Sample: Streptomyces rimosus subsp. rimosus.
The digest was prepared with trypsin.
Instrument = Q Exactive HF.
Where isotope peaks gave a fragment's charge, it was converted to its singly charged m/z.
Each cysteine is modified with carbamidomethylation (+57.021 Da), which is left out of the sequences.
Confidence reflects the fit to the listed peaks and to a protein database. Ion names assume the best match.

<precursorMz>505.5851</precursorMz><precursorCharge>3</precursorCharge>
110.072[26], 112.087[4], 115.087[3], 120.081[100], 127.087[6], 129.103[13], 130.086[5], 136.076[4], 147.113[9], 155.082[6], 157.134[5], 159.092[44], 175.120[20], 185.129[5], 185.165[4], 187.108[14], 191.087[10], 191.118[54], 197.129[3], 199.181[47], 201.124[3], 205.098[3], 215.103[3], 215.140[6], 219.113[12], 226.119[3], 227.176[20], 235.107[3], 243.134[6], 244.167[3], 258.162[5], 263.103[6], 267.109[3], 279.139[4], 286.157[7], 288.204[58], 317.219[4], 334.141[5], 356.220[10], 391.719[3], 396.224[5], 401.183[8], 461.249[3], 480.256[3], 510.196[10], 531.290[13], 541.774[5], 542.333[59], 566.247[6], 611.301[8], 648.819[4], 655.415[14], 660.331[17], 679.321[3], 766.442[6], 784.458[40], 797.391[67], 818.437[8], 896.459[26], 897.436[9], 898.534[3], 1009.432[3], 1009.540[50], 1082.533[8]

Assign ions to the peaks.
- y1 +R, 175.120
- y2 +L, 288.204
- y4 +QD, 531.290
- y5 +E, 660.331
- y6 +H, 797.391
- y7 +V, 896.459
- y8 +W, 1082.533
- y8++, 541.774
- y10++ +DV, 648.819
- b2 +AF, 219.113
- b3 +D, 334.141
- a2, 191.118
- internal-DV-CO, 187.108
- internal-DV, 215.103
- internal-FD-CO, 235.107
- internal-VW-CO, 258.162
- internal-FD, 263.103
- internal-HE, 267.109
- internal-VW, 286.157
- internal-DVW, 401.183
- internal-HEQD, 510.196
- H immonium, 110.072
- R-NH3 immonium, 112.087
- F immonium, 120.081
- W immonium, 159.092

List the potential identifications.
{"AFDVWVHEQDLR": 0.99}